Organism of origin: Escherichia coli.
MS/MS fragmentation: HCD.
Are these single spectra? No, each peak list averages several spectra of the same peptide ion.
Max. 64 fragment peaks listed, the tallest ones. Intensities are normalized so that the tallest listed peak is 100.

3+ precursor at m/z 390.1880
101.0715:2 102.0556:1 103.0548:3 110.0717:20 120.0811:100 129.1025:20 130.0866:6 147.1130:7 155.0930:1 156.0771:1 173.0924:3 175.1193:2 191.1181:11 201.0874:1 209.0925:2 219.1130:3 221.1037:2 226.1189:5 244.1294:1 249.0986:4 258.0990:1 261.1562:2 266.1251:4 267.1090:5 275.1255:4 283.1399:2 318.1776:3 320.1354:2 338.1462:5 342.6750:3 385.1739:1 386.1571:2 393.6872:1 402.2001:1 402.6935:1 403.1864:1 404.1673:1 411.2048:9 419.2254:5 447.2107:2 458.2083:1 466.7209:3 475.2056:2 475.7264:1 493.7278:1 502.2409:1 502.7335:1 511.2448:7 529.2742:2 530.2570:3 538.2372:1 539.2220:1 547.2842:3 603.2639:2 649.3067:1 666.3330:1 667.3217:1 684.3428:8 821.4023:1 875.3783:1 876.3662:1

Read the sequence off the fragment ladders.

Since the precursor at m/z 390.1880 has charge 3+, its neutral mass is 1167.542 Da.

Take water plus a proton (19.018) as the start and read the y series from the C-terminus:
y1 147.1130: +128.0952 = K
y2 261.1562: +114.0432 = N
y3 318.1776: +57.0214 = G
y4 419.2254: +101.0478 = T
y5 547.2842: +128.0588 = Q
y6 684.3428: +137.0586 = H
y7 821.4023: +137.0595 = H
The whole peptide (MH+) lies 347.15 above the last y ion, matching an unresolved gap

That gives <gap 347.15>HHQTGNK; these steps do not settle the rest.

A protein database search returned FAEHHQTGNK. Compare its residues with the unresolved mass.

The gap of 347.15 is FAE, calculated 347.148.
Calculated mass 1167.542 Da; observed 1167.542 Da.

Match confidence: confident
Peak labels:
147.1130 → y1
261.1562 → y2
318.1776 → y3
419.2254 → y4
547.2842 → y5
684.3428 → y6
342.6750 → y6 2+
821.4023 → y7
411.2048 → y7 2+
475.7264 → y8 2+
511.2448 → y9 2+
219.1130 → b2
129.1025 → y1-H2O
130.0866 → y1-NH3
244.1294 → y2-NH3
402.2001 → y4-NH3
529.2742 → y5-H2O
530.2570 → y5-NH3
666.3330 → y6-H2O
667.3217 → y6-NH3
402.6935 → y7-NH3 2+
466.7209 → y8-H2O 2+
502.2409 → y9-H2O 2+
191.1181 → a2
173.0924 → int. AE-CO
201.0874 → int. AE
249.0986 → int. EH-H2O
266.1251 → int. HQ
267.1090 → int. EH
275.1255 → int. HH
320.1354 → int. AEH-H2O
338.1462 → int. AEH
386.1571 → int. EHH-H2O
403.1864 → int. HHQ
404.1673 → int. EHH
475.2056 → int. AEHH
101.0715 → Q immonium
102.0556 → E immonium
110.0717 → H immonium
120.0811 → F immonium